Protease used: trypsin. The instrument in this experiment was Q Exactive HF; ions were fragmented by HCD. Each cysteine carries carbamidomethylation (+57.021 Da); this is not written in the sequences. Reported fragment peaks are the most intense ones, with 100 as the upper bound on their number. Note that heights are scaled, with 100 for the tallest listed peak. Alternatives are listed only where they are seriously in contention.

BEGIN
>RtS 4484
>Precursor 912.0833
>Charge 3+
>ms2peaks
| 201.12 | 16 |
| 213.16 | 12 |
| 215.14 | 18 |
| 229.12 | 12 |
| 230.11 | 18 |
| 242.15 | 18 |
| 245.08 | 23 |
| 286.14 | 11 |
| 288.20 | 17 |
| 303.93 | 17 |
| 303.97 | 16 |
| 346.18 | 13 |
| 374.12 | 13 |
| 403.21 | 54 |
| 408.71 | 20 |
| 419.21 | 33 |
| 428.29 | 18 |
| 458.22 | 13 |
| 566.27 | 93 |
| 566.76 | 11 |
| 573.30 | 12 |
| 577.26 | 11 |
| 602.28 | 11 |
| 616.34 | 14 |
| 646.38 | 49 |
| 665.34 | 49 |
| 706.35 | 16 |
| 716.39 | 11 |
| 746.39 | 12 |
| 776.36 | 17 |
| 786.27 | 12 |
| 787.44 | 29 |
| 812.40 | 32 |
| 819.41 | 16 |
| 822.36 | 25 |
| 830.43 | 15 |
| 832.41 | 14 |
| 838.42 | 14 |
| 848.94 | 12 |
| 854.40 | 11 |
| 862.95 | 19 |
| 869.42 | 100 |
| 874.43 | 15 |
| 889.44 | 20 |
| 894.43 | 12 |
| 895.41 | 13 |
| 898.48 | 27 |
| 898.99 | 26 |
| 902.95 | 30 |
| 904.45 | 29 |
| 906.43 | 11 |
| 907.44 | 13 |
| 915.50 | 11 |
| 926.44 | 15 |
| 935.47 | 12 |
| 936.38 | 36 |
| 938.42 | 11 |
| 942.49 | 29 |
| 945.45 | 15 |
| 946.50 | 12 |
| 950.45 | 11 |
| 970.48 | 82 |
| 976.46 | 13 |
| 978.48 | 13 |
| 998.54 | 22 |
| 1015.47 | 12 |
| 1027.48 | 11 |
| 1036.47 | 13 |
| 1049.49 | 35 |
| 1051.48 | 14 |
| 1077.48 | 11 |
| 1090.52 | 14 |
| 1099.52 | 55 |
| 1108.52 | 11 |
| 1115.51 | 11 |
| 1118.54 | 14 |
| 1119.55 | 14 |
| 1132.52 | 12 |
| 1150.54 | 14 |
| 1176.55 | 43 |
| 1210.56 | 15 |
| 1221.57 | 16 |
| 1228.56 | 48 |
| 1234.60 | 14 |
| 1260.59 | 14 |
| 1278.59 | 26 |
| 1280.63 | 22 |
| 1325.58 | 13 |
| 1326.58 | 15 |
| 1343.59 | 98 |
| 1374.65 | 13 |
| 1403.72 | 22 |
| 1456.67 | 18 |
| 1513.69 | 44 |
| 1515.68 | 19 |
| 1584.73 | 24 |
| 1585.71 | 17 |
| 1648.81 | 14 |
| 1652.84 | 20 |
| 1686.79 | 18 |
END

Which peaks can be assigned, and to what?
y3 (346.18), y4 (403.21), y5 (566.27), y6 (665.34), y7 (812.40), y8 (869.42), y9 (970.48), y10 (1099.52), y11 (1228.56), y12 (1343.59), y13 (1456.67), y14 (1513.69), y15 (1584.73), b7 (822.36), b8 (936.38), b9 (1049.49), b10 (1150.54), b11 (1221.57), b12 (1278.59), y11-H2O (1210.56), y12-H2O (1325.58), y12-NH3 (1326.58), b10-H2O (1132.52), b10-H2O 2+ (566.76), b11-H2O 2+ (602.28), b12-H2O (1260.59), b13-NH3 (1374.65), int(ID-CO) (201.12), int(IT) (215.14), int(ID) (229.12), int(TAG) (230.11), int(AGI) (242.15), int(DE) (245.08), int(GID) (286.14), int(DEE) (374.12)

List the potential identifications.
NMKDEGFNITAGIDEETGFVYGGNR (0.99)

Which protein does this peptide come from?
Glycogen debranching enzyme (Agl, F8VPN4), residues 1229 to 1253.

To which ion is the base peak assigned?
At m/z 869.42: y8, corresponding to the last 8 residues (GFVYGGNR), charge 1+.

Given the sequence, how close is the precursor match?
Calculation gives m/z 912.0853, hence an error of -2.2 ppm.